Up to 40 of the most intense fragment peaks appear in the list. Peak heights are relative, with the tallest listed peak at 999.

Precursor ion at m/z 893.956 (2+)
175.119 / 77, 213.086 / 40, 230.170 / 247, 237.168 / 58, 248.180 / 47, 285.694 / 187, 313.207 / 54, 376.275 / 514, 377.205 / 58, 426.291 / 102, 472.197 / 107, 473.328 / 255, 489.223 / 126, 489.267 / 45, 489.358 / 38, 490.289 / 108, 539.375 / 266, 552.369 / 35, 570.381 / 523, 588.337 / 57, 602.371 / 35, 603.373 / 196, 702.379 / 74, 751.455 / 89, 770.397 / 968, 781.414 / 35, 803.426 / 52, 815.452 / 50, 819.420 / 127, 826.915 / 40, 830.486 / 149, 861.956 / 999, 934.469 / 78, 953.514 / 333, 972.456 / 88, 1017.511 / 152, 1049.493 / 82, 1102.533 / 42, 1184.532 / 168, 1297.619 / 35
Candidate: (+229.16)-M(+15.99)LLPDSDPALPGC(+57.02)R
Assignment confidence: 99%
PTMs: a TMT 6/10/11-plex tag on the N-terminus, oxidation on M1 and carbamidomethylation on C13; Chemical formula: C73[13C]4H128N19[15N]O24S2; Matched intensity: 62%; Backbone bonds with an ion: 7 of 13; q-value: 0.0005; Measured neutral mass: 1785.897 Da
Ions assigned: 175.119 -> y1, 489.223 -> y4, 770.397 -> y7, 972.456 -> y9, 1184.532 -> y11, 1297.619 -> y12, 377.205 -> b1, 490.289 -> b2, 603.373 -> b3, 815.452 -> b5, 1017.511 -> b7, 472.197 -> y4-NH3, 426.291 -> b2-CH4SO, 539.375 -> b3-CH4SO, 751.455 -> b5-CH4SO, 953.514 -> b7-CH4SO, 861.956 -> parent-CH4SO++, 230.170 -> whole tag

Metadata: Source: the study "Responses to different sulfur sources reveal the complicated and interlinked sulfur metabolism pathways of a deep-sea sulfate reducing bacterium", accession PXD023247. Source species: Oceanidesulfovibrio marinus. Experimental condition: run type: fraction series; strain: CS1; material: cells. Digest: trypsin. Fragment spectra were generated by HCD and measured on Q Exactive Plus.